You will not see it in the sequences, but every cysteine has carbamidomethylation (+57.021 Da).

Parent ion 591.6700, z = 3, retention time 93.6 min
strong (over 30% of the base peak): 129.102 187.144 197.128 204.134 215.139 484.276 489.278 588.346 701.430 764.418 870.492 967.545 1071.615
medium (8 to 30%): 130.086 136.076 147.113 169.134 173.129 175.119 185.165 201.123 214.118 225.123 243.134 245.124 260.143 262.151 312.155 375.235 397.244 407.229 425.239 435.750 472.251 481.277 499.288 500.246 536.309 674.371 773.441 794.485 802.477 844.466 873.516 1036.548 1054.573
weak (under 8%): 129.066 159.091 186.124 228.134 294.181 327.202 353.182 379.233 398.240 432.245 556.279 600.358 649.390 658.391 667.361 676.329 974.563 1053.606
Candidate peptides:
#1 ELSLMKPTATLVNISR - almost certain
Elemental formula: C77H137N21O24S
Intensity explained: 57%
Bonds covered: 12 of 15
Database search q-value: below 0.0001
Fragment assignments: 175.12 y1 +R, 262.15 y2 +S, 375.24 y3 +I, 489.28 y4 +N, 588.35 y5 +V, 701.43 y6 +L, 802.48 y7 +T, 873.52 y8 +A, 974.56 y9 +T, 1071.62 y10 +P, 536.31 y10(2+), 600.36 y11(2+) +K, 243.13 b2 +EL, 245.12 y2-NH3, 472.25 y4-NH3, 1053.61 y10-H2O, 225.12 b2-H2O, 312.16 b3-H2O, 425.24 b4-H2O, 556.28 b5-H2O, 215.14 a2, 173.13 int(LS-CO), 186.12 int(VN-CO), 201.12 int(LS), 214.12 int(VN), 228.13 int(NI), 260.14 int(MK), 327.20 int(KPT), 398.24 int(KPTA), 484.28 int(PTATL)
Looks chimeric with: TLPPVLELDGK, charge 2, m/z 591.34; its peaks: 147.11 y1, 204.13 y2, 432.25 y4, 674.37 y6, 773.44 y7, 870.49 y8, 967.55 y9

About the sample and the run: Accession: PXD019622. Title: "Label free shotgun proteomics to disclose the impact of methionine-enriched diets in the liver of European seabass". Organism of origin: Dicentrarchus labrax. Recorded for this sample: material: liver; time: 85 days of feeding. Proteolysis: trypsin. Analysis was carried out on Q Exactive.